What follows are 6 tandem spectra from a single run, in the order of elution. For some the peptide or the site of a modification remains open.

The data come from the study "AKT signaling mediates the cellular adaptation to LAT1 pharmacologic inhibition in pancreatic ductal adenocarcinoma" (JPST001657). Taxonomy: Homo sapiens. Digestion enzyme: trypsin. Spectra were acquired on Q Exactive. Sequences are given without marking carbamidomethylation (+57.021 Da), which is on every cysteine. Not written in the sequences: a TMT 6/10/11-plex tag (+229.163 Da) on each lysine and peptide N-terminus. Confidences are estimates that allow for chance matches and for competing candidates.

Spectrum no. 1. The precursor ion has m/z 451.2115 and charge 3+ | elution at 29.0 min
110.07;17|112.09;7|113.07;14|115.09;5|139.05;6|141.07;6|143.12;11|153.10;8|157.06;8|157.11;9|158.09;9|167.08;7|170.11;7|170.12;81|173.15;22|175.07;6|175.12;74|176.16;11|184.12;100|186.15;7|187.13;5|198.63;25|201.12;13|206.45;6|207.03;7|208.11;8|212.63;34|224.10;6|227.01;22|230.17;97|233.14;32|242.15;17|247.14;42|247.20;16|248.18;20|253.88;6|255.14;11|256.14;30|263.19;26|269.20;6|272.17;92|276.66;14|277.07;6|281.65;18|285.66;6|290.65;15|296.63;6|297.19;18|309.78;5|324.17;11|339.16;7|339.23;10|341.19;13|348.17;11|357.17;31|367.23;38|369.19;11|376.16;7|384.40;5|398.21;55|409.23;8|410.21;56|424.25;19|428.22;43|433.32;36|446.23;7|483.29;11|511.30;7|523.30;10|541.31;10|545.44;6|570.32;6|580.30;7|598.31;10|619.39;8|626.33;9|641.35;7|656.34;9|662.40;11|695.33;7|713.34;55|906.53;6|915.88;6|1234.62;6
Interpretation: HGSSDISS[+79.9663]PR (confidence 98%)
Explained intensity: 53% | Neutral mass: 1350.613 Da | Order taken from the database: I6-S8
Peaks accounted for: 175.12 [y1] | 272.17 [y2] | 367.23 [b1] | 184.12 [b1++] | 424.25 [b2] | 212.63 [b2++] | 256.14 [b3++] | 598.31 [b4] | 713.34 [b5] | 357.17 [b5++] | 157.11 [y1-H2O] | 158.09 [y1-NH3] | 255.14 [y2-NH3] | 341.19 [y3-H3PO4] | 428.22 [y4-H3PO4] | 541.31 [y5-H3PO4] | 656.34 [y6-H3PO4] | 247.14 [b3-H2O++] | 580.30 [b4-H2O] | 290.65 [b4-H2O++] | 695.33 [b5-H2O] | 348.17 [b5-H2O++] | 339.23 [a1] | 483.29 [a3] | 157.06 [int. SS-H2O] | 175.07 [int. SS] | 201.12 [int. IS] | 110.07 [H immonium] | 112.09 [R-NH3 immonium] | 230.17 [intact tag]

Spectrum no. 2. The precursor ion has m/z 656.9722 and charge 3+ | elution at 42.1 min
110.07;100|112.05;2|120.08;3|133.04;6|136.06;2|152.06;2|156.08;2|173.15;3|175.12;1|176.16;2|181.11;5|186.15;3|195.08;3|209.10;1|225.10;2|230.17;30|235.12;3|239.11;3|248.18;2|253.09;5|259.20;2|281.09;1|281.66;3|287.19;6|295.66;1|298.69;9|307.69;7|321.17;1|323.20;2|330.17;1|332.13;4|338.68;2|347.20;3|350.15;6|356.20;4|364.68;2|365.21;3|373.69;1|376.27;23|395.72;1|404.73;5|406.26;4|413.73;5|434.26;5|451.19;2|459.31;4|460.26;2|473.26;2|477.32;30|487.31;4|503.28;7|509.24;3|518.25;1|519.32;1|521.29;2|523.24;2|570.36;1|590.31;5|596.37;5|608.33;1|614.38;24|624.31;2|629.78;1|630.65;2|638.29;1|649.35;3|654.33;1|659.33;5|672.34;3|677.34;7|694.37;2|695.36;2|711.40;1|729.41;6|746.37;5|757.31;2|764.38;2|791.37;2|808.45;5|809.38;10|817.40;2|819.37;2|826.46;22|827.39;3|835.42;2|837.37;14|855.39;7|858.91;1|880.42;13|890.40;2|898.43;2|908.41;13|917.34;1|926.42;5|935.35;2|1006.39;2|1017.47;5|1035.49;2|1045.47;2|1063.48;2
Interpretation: GFSS[+79.9663]SCAHPDHTK (confidence 50%); or GFSSS[+79.9663]CAHPDHTK (confidence 30%); or GFS[+79.9663]SSCAHPDHTK (confidence 15%)
Neutral mass: 1967.895 Da
Peaks accounted for (top candidate): 376.27 [y1] | 477.32 [y2] | 614.38 [y3] | 307.69 [y3++] | 729.41 [y4] | 365.21 [y4++] | 826.46 [y5] | 413.73 [y5++] | 287.19 [b1] | 434.26 [b2] | 521.29 [b3] | 935.35 [b6] | 1006.39 [b7] | 459.31 [y2-H2O] | 596.37 [y3-H2O] | 298.69 [y3-H2O++] | 711.40 [y4-H2O] | 356.20 [y4-H2O++] | 808.45 [y5-H2O] | 404.73 [y5-H2O++] | 473.26 [y6-H2O++] | 503.28 [b3-H2O] | 590.31 [b4-H3PO4] | 677.34 [b5-H3PO4] | 757.31 [b5-H2O] | 837.37 [b6-H3PO4] | 917.34 [b6-H2O] | 908.41 [b7-H3PO4] | 1045.47 [b8-H3PO4] | 523.24 [b8-H3PO4++] | 259.20 [a1] | 406.26 [a2] | 624.31 [precursor-H3PO4+++] | 181.11 [int. AH-CO] | 209.10 [int. AH] | 225.10 [int. DH-CO] | 235.12 [int. HP] | 239.11 [int. HT] | 253.09 [int. DH] | 350.15 [int. HPD] | 451.19 [int. PDHT] | 110.07 [H immonium] | 120.08 [F immonium] | 133.04 [C(cam) immonium] | 230.17 [intact tag]

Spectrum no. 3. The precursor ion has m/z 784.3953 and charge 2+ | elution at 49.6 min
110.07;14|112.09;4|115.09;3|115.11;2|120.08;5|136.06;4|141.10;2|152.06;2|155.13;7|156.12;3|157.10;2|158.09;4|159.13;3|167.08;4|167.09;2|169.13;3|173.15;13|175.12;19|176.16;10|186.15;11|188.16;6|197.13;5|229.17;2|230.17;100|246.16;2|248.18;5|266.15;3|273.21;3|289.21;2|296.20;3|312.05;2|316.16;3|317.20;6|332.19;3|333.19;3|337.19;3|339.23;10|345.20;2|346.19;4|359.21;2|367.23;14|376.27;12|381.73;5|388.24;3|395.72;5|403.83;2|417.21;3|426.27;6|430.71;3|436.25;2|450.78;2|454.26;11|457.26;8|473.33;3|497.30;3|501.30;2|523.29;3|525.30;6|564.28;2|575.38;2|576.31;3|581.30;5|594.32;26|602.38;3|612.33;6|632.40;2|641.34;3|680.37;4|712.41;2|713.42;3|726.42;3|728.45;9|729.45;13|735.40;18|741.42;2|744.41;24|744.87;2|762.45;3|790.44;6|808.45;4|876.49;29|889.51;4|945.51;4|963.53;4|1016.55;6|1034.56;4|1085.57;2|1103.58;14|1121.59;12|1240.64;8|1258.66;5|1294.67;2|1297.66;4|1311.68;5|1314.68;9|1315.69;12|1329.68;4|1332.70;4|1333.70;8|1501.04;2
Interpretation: HSAS[+79.9663]PVVFTSAR (confidence 98%)
Explained intensity: 50% | Neutral mass: 1566.776 Da | Order taken from the database: P5-V6, F8-T9
Peaks accounted for: 175.12 [y1] | 246.16 [y2] | 333.19 [y3] | 581.30 [y5] | 680.37 [y6] | 876.49 [y8] | 367.23 [b1] | 454.26 [b2] | 525.30 [b3] | 158.09 [y1-NH3] | 316.16 [y3-NH3] | 417.21 [y4-NH3] | 564.28 [y5-NH3] | 945.51 [y9-H3PO4] | 1016.55 [y10-H3PO4] | 1103.58 [y11-H3PO4] | 436.25 [b2-H2O] | 594.32 [b4-H3PO4] | 790.44 [b6-H3PO4] | 395.72 [b6-H3PO4++] | 889.51 [b7-H3PO4] | 339.23 [a1] | 426.27 [a2] | 497.30 [a3] | 735.40 [precursor-H3PO4++] | 296.20 [int. PVV] | 110.07 [H immonium] | 112.09 [R-NH3 immonium] | 120.08 [F immonium] | 230.17 [intact tag]

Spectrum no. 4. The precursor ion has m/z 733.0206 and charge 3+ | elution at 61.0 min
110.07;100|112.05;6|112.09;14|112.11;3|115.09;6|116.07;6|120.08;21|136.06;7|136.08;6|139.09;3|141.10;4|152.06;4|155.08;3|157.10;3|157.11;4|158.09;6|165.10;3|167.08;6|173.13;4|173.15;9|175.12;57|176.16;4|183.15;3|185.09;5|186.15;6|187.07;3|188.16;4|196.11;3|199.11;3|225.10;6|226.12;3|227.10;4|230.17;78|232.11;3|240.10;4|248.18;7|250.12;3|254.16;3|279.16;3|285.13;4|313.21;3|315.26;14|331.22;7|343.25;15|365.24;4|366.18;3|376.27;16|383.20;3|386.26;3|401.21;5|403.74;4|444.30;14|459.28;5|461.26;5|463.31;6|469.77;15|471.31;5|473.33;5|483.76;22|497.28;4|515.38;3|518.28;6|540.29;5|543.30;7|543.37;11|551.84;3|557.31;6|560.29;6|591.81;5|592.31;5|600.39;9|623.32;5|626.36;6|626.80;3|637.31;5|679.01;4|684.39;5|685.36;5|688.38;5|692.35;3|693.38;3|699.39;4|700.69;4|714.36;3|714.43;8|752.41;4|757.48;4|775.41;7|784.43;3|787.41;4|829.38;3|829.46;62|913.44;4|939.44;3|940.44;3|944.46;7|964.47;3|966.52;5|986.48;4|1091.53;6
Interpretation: ITVGNDHFCVST[+79.9663]PERR (confidence 75%); or ITVGNDHFCVS[+79.9663]TPERR (confidence 20%)
Neutral mass: 2196.040 Da
Peaks accounted for (top candidate): 175.12 [y1] | 331.22 [y2] | 279.16 [y4++] | 343.25 [b1] | 444.30 [b2] | 543.37 [b3] | 600.39 [b4] | 714.43 [b5] | 829.46 [b6] | 966.52 [b7] | 483.76 [b7++] | 637.31 [b9++] | 157.11 [y1-H2O] | 158.09 [y1-NH3] | 313.21 [y2-H2O] | 540.29 [y4-NH3] | 986.48 [y8-H3PO4] | 315.26 [a1] | 515.38 [a3] | 157.10 [int. VG] | 199.11 [int. PE-CO] | 227.10 [int. PE] | 285.13 [int. HF] | 383.20 [int. PER] | 110.07 [H immonium] | 112.09 [R-NH3 immonium] | 120.08 [F immonium] | 230.17 [intact tag]

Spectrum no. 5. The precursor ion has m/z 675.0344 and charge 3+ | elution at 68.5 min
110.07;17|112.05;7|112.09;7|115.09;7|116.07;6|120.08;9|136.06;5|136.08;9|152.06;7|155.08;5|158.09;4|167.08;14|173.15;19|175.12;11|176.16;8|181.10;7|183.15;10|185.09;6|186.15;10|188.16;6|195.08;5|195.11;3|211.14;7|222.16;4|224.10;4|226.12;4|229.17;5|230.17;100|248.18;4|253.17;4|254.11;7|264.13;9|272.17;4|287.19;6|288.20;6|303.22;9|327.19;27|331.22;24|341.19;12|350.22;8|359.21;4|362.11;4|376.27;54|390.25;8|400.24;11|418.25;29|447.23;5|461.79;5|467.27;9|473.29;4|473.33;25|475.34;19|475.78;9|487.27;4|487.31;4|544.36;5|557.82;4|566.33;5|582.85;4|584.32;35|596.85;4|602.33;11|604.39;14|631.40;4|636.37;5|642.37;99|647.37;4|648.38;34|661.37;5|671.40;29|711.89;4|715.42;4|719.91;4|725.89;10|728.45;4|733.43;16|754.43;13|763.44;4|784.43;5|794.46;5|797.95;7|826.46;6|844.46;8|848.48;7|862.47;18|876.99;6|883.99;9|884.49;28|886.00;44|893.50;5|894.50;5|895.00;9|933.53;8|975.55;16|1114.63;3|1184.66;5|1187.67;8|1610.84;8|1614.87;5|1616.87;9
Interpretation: TSPS[+79.9663]PIRIEEEVK (confidence 99%)
Explained intensity: 49% | Neutral mass: 2022.081 Da | Order taken from the database: P3-S4, P5-I6
Peaks accounted for: 376.27 [y1] | 475.34 [y2] | 604.39 [y3] | 733.43 [y4] | 862.47 [y5] | 975.55 [y6] | 566.33 [y7++] | 671.40 [y9++] | 331.22 [b1] | 418.25 [b2] | 715.42 [y4-H2O] | 844.46 [y5-H2O] | 1114.63 [y7-NH3] | 557.82 [y7-NH3++] | 754.43 [y11-H3PO4++] | 797.95 [y12-H3PO4++] | 400.24 [b2-H2O] | 584.32 [b4-H3PO4] | 794.46 [b6-H3PO4] | 475.78 [b7-H3PO4++] | 596.85 [b9-H3PO4++] | 661.37 [b10-H3PO4++] | 725.89 [b11-H3PO4++] | 303.22 [a1] | 390.25 [a2] | 487.31 [a3] | 642.37 [precursor-H3PO4+++] | 362.11 [int. PS[+79.9663]P] | 112.09 [R-NH3 immonium] | 230.17 [intact tag]

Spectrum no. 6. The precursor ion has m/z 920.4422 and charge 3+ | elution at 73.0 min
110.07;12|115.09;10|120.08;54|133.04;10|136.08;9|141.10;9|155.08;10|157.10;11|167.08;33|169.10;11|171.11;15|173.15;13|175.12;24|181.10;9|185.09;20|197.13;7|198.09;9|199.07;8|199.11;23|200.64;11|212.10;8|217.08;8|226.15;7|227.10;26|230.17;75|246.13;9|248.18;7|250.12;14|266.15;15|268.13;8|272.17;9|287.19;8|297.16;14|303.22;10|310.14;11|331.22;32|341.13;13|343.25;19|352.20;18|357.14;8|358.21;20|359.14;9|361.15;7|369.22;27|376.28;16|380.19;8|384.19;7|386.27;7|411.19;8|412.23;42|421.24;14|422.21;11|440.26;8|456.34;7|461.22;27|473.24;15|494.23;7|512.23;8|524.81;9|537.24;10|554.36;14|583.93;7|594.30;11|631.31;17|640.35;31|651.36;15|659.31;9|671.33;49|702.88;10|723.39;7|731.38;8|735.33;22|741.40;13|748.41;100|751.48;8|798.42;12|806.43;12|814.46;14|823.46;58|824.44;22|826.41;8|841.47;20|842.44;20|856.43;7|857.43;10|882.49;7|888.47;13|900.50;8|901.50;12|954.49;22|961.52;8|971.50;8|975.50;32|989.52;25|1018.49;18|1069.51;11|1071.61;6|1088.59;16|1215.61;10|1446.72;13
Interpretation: TPPDTTFPEPTCLSAS[+79.9663]PPNAPPR (confidence 85%); or other (confidence 15%)
Explained intensity: 43% | Neutral mass: 2758.305 Da | Order taken from the database: P2-D4, P8-E9, P10-S16, P18-N19
Peaks accounted for: 175.12 [y1] | 272.17 [y2] | 369.22 [y3] | 440.26 [y4] | 651.36 [y6] | 748.41 [y7] | 331.22 [b1] | 640.35 [b4] | 741.40 [b5] | 842.44 [b6] | 989.52 [b7] | 1215.61 [b9] | 352.20 [y3-NH3] | 731.38 [y7-NH3] | 888.47 [y9-H3PO4] | 975.50 [y10-H3PO4] | 1088.59 [y11-H3PO4] | 1446.72 [y14-H3PO4] | 723.39 [b5-H2O] | 824.44 [b6-H2O] | 971.50 [b7-H2O] | 303.22 [a1] | 961.52 [a7] | 266.15 [int. APP] | 310.14 [int. PPD] | 341.13 [int. PTC-H2O] | 359.14 [int. PTC] | 361.15 [int. CLS] | 380.19 [int. PPNA] | 411.19 [int. PPDT] | 512.23 [int. PPDTT] | 659.31 [int. PPDTTF] | 120.08 [F immonium] | 133.04 [C(cam) immonium] | 230.17 [intact tag]